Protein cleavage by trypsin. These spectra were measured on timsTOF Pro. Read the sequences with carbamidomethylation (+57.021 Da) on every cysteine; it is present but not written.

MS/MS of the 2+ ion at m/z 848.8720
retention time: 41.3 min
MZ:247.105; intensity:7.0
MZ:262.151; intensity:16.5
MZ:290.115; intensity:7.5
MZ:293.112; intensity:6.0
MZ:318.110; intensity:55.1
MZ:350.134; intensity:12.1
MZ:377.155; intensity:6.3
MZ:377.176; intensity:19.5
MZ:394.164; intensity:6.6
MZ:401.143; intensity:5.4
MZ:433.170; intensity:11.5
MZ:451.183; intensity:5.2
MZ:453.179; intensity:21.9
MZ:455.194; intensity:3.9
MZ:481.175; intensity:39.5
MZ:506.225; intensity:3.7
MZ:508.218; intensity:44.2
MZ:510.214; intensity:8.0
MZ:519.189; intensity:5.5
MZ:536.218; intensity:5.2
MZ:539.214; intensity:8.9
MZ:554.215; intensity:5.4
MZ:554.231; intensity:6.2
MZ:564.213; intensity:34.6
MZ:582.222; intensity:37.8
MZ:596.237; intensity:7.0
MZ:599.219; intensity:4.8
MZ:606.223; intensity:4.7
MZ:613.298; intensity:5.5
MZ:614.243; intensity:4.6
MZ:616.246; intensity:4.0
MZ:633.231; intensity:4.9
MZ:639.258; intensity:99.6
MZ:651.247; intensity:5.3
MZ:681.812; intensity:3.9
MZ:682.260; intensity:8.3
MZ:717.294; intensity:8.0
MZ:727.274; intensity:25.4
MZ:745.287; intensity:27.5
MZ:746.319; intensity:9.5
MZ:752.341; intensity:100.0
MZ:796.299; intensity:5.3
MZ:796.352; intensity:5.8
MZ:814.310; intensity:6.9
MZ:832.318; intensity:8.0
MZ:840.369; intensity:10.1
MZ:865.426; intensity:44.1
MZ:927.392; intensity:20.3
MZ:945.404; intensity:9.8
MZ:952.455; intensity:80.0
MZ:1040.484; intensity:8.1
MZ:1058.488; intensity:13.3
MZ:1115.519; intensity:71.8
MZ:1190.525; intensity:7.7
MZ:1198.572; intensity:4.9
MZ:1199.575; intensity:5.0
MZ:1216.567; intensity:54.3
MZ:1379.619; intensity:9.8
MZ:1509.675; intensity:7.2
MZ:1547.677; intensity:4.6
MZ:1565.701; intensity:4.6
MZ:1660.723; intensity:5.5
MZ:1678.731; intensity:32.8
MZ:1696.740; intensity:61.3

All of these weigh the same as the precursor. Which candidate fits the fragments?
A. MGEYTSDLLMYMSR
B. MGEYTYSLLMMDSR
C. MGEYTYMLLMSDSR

Chosen: B (MGEYTYSLLMMDSR). The b and y ions that match come to 8 for A, 18 for B and 11 for C.

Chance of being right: 99%
Matched peaks: 262.151: y2 | 290.115: a3 | 293.112: internal-EY | 318.110: b3 | 350.134: internal-GEY | 377.176: y3 | 451.183: internal-GEYT | 453.179: a4 | 481.175: b4 | 508.218: y4 | 554.231: a5 | 564.213: b5-H2O | 582.222: b5 | 639.258: y5 | 681.812: y11-NH3²⁺ | 717.294: a6 | 727.274: b6-H2O | 745.287: b6 | 746.319: y12-NH3²⁺ | 752.341: y6 | 814.310: b7-H2O | 832.318: b7 | 865.426: y7 | 927.392: b8-H2O | 945.404: b8 | 952.455: y8 | 1040.484: b9-H2O | 1058.488: b9 | 1115.519: y9 | 1216.567: y10 | 1379.619: y11 | 1547.677: y13-H2O | 1565.701: y13 | 1696.740: prec